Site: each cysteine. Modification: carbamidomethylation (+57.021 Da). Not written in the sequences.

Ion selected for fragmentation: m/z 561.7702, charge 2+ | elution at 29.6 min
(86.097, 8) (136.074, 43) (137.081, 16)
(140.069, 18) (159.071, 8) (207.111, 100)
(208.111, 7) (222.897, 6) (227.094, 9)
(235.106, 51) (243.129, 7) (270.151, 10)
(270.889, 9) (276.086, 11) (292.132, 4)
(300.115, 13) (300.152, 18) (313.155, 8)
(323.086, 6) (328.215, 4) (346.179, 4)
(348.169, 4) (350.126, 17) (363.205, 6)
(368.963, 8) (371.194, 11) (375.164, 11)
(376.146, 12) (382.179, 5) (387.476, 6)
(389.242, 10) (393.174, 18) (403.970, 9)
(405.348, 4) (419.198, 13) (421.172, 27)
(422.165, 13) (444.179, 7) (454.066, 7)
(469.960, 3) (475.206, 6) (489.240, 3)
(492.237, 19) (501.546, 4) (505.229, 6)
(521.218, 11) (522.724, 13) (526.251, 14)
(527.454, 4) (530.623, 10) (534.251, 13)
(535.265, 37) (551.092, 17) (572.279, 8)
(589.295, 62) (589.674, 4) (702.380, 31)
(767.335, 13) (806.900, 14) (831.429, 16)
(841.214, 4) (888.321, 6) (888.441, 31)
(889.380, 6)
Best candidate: AYGELPESTR, 90%
Modified residues: none; Theoretical neutral mass: 1121.5353 Da; Precursor mass error: -8.4 ppm; Backbone bonds with an ion: 7 of 9; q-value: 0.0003; From protein: Eukaryotic translation initiation factor 4C (L484_004042, W9RA44); Observed mass: 1121.526 Da
Identified fragments: 207.111: a(2) | 589.295: y(5) | 235.106: b(2) | 136.074: imm Y | 702.380: y(6) | 888.441: y(8) | 421.172: b(4) | 492.237: y(4) | 393.174: a(4) | 831.429: y(7) | 526.251: y(9)^2 | 534.251: b(5) | 572.279: y(5)-17 | 86.097: imm L/I | 208.111: a(2) iso1 | 363.205: y(3) | 475.206: y(4)-17 | 292.132: b(3)

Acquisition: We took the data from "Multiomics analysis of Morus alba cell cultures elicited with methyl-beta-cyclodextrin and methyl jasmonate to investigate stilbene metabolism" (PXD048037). The sample material stems from Morus alba. The sample: material: suspension culture cells; extract: total protein, phenol extraction, tryptic digest. Enzymatic digestion was performed using trypsin. Spectra were acquired by CID fragmentation; the instrument was 6550 iFunnel Q-TOF LC/MS.